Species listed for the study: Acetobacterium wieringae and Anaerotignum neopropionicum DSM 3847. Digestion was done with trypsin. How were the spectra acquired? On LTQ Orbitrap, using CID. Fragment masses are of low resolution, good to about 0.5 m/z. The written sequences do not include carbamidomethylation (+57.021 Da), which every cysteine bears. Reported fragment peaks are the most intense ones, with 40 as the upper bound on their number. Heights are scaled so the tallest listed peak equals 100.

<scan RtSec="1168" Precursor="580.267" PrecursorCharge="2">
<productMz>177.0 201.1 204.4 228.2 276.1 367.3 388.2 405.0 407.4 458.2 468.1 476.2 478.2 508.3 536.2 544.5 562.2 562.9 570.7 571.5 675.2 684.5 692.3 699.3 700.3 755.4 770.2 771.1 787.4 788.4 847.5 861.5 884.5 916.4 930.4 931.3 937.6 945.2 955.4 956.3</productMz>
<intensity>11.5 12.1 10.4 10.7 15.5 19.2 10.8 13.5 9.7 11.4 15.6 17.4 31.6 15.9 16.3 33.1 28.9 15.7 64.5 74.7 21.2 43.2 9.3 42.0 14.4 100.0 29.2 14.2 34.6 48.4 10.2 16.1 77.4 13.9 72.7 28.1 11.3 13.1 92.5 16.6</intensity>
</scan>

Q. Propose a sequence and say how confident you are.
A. GFAEADTTYGK
How sure: secure, 99%

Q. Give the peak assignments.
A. 177.0 a2 | 276.1 b3 | 367.3 y3 | 405.0 b4 | 458.2 b5-18 | 468.1 y4 | 476.2 b5 | 478.2 y9^2 | 571.5 precursor-18^2 | 684.5 y6 | 692.3 b7 | 755.4 y7 | 884.5 y8 | 955.4 y9

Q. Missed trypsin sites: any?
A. Zero missed sites.

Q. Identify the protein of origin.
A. Small ribosomal subunit protein uS3 (rpsC, A0A136WCR6, Anaerotignum neopropionicum), residues 184 to 194; it is shared, with other genes numbering 1.

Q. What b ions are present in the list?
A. b3, b4, b5 and b7.